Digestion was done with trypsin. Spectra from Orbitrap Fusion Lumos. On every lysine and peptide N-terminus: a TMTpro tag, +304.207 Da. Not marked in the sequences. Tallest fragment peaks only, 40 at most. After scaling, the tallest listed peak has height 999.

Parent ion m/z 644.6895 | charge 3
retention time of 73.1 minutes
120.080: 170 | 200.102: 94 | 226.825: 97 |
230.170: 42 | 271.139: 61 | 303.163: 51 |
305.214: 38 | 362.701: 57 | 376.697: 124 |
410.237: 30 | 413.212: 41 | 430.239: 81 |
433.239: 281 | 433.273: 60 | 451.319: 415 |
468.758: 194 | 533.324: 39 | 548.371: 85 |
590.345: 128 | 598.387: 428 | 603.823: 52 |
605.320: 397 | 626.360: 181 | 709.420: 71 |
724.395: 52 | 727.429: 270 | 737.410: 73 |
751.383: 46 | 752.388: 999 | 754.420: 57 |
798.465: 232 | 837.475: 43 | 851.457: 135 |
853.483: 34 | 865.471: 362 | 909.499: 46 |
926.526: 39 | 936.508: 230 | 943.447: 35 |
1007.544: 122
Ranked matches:
1. DLGFNVEVQPVPGTR (0.99)
Modified residues: only the fixed ones
Share of listed intensity explained: 17%
Cleavages seen: 8 of 14
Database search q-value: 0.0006
Measured neutral mass: 1931.047 Da
Identified fragments:
y4 430.239
y6 626.360
y7 754.420
y8 853.483
b2 533.324
b3 590.345
b4 737.410
b5 851.457
y4-NH3 413.212
a4 709.420
immonium F 120.080
tag ion 305.214